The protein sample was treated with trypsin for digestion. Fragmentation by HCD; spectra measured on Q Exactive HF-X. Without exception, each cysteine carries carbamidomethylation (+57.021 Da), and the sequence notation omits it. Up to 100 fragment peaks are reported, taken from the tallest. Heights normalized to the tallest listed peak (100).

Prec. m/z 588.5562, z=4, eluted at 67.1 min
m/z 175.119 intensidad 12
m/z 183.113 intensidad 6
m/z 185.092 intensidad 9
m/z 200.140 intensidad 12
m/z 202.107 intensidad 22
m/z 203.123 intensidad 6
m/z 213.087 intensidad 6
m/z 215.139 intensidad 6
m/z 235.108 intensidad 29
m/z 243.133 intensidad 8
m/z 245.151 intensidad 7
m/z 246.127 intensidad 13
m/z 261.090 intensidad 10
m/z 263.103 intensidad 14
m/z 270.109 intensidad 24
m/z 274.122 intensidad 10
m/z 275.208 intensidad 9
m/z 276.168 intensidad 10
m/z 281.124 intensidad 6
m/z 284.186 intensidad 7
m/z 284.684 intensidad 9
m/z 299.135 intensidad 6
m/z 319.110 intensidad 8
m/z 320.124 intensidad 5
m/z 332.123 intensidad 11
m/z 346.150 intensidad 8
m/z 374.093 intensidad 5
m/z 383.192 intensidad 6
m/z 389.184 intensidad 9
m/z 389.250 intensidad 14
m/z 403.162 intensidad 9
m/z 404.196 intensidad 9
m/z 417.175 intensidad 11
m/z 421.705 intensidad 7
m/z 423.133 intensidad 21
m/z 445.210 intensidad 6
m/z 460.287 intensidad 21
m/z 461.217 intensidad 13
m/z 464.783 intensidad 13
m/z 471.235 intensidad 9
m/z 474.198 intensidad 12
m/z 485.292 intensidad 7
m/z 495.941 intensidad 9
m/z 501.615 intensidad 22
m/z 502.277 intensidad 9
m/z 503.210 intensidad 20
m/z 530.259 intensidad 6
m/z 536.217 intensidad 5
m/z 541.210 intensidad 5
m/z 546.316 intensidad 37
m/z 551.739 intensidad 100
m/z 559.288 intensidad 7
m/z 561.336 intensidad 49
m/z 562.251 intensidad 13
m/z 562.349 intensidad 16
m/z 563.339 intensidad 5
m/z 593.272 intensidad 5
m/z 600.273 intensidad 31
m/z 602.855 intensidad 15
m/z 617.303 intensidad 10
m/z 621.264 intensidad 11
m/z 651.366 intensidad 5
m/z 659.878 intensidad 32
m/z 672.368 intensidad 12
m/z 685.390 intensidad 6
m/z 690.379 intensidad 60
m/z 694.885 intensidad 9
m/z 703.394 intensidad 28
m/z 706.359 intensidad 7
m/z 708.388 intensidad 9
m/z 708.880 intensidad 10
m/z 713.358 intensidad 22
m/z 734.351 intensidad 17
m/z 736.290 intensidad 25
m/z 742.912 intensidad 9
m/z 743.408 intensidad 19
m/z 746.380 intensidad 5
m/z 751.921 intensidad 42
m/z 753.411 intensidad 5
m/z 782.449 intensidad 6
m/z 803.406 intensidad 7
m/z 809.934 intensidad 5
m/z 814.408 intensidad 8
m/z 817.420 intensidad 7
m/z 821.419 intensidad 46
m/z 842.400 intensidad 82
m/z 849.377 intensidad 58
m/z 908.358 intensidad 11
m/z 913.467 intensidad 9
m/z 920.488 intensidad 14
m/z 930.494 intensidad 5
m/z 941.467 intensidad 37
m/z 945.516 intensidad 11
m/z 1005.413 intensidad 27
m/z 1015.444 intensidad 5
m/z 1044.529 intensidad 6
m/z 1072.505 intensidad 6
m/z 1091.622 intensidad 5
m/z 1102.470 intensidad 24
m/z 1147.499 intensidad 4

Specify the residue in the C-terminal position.
Residue: lysine (K).

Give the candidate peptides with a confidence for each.
IPGDFGFDPSNLYSRPELAKK - 0.99

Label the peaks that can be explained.
849.377 → b8+
751.921 → y13++
546.316 → y9++
659.878 → y11++
703.394 → y12++
270.109 → int(PGD)
501.615 → y13+++
743.408 → y13-NH3++
734.351 → b7+
602.855 → y10++
464.783 → y8++
474.198 → int(PGDFG)
417.175 → int(PGDF)
621.264 → int(PGDFGF)
694.885 → y12-NH3++
742.912 → y13-H2O++
275.208 → y2+
706.359 → a7+
530.259 → b5+
299.135 → int(PSN)
383.192 → b4+
281.124 → int(PSN-H2O)
320.124 → int(GDF)
1015.444 → b10-H2O+
1091.622 → y9+
651.366 → y11-NH3++
1147.499 → b11+
Likely co-fragmented peptide: DRQAELEVMETALTR, 3+, precursor 587.96. Ions: y1+ 175.119, y2+ 276.168, y3+ 389.250, y4+ 460.287, b4+ 471.235, y5+ 561.336, b5+ 600.273, y6+ 690.379, b6+ 713.358, y7+ 821.419, b7+ 842.400, y8+ 920.488, b8+ 941.467, b9+ 1072.505